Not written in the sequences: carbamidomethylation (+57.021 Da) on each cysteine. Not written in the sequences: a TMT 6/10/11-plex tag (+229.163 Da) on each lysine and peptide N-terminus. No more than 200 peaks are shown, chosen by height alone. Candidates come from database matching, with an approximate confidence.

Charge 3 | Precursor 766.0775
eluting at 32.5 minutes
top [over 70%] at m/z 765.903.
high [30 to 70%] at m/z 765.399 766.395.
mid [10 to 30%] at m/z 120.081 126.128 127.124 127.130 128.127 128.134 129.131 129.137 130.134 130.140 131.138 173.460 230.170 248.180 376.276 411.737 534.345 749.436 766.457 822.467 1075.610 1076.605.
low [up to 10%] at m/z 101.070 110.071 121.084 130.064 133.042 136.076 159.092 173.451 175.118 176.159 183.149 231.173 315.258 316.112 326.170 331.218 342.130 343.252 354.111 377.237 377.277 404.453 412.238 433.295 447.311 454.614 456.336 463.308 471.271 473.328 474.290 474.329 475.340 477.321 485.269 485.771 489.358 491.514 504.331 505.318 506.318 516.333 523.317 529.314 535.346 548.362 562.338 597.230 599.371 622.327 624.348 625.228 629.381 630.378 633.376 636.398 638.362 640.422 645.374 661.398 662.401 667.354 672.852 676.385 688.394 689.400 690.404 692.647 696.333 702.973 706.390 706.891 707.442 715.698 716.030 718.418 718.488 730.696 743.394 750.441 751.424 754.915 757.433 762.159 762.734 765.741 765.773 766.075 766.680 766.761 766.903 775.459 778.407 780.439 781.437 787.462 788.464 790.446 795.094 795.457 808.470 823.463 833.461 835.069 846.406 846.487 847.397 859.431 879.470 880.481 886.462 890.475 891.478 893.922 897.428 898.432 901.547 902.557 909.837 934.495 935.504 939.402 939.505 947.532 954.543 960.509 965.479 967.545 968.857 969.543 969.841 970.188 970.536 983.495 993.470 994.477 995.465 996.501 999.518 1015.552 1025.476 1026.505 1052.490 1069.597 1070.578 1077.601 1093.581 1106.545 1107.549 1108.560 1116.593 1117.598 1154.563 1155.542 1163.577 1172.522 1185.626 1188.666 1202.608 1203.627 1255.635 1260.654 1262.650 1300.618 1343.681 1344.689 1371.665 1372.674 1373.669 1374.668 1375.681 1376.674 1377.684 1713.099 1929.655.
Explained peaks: 101.070: Imm-Q, 110.071: Imm-H, 120.081: Imm-F, 121.084: Imm-F iso1, 126.128: reporter, 127.124: reporter, 127.130: reporter, 128.127: reporter, 128.134: reporter, 129.131: reporter, 129.137: reporter, 130.134: reporter, 130.140: reporter, 131.138: reporter, 159.092: Imm-W, 230.170: cleaved tag, 231.173: cleaved tag iso1, 376.276: y1, 377.277: y1 iso1, 411.737: b6²⁺, 412.238: b6²⁺ iso1, 477.321: y2, 485.269: b7²⁺, 485.771: b7²⁺ iso1, 516.333: y3-H2O, 523.317: b3, 534.345: y3, 535.346: y3 iso1, 636.398: b4, 645.374: y4-NH3, 662.401: y4, 707.442: b5, 749.436: y5, 750.441: y5 iso1, 766.075: p³⁺, 822.467: b6, 823.463: b6 iso1, 935.504: y6, 969.543: b7, 1093.581: y8, 1116.593: b8, 1117.598: b8 iso1, 1163.577: y9-NH3, 1185.626: b9-H2O, 1203.627: b9, 1260.654: b10, 1343.681: b11-H2O, 1344.689: b11-H2O iso1
Proposed peptide: HGVLADFFSGTWSQGTK - confident
Molecular formula: C100[13C]8H160N24[15N]2O29
Calculated mass: 2295.2054 Da
Error: +2.3 ppm
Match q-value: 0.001
Source protein: NACHT domain- and WD repeat-containing protein 1 (NWD1, Q149M9)
Residues: 678-694
Taxon: Homo sapiens

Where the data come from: Origin (species): Homo sapiens. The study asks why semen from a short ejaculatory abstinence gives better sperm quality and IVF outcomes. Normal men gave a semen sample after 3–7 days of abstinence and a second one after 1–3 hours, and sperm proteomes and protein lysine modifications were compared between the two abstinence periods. The protein sample was treated with trypsin for digestion. The spectra come from Orbitrap Fusion, and fragmentation was by HCD.